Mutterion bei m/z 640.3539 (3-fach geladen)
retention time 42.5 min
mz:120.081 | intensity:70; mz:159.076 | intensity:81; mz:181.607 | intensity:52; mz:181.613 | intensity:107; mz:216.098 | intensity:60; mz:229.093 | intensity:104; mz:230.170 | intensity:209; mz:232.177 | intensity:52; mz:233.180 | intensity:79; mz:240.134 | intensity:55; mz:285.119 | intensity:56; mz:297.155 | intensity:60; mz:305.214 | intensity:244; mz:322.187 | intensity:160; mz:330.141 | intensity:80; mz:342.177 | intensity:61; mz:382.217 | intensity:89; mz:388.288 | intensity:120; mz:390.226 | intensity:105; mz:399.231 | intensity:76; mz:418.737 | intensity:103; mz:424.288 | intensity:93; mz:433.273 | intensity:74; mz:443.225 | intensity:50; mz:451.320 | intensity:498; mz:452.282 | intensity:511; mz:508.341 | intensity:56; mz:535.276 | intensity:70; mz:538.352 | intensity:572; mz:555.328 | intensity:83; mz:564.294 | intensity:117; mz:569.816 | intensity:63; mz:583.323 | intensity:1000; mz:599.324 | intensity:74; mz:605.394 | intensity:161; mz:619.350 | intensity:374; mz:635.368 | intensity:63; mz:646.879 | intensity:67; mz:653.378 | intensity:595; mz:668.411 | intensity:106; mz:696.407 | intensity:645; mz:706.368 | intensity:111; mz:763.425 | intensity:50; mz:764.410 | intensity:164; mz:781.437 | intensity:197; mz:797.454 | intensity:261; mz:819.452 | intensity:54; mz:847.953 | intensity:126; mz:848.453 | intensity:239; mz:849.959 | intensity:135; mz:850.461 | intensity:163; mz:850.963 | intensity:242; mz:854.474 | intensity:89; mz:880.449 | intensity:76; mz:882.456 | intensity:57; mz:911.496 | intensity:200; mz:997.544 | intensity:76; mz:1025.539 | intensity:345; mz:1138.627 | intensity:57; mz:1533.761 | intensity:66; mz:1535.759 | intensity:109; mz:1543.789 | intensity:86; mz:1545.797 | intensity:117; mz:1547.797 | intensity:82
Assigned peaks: y1 (451.32) | y2 (538.35) | y3 (653.38) | y4 (781.44) | b1 (452.28) | b2 (583.32) | b3 (696.41) | b4 (797.45) | b5 (854.47) | b6 (911.50) | b7 (1025.54) | b8 (1138.63) | y3-H2O (635.37) | y4-H2O (763.43) | y4-NH3 (764.41) | y4-H2O^2 (382.22) | a1 (424.29) | a2 (555.33) | a3 (668.41) | a7 (997.54) | int TG (159.08) | int TGG (216.10) | int GGN (229.09) | int TGGN (330.14) | int GGNL (342.18) | F immonium (120.08) | whole tag (305.21)
Shortlist:
1. (+304.21)-FMITGGNLQDSK(+304.21), probability 99%
Formula: C72[13C]14H141N17[15N]4O25S
Monoisotopic mass: 1918.0479 Da
Precursor mass error: -4.2 ppm
Share of listed intensity explained: 61%
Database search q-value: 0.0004
Species: Homo sapiens
Precursor neutral mass: 1918.040 Da
Order not fixed by the main ion series: none

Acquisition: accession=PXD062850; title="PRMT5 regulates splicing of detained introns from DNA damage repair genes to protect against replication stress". Derived from Homo sapiens. Experimental condition: material: Merkel cell carcinoma cells. The proteins were cleaved with trypsin. The instrument in this experiment was Orbitrap Eclipse; ions were fragmented by HCD.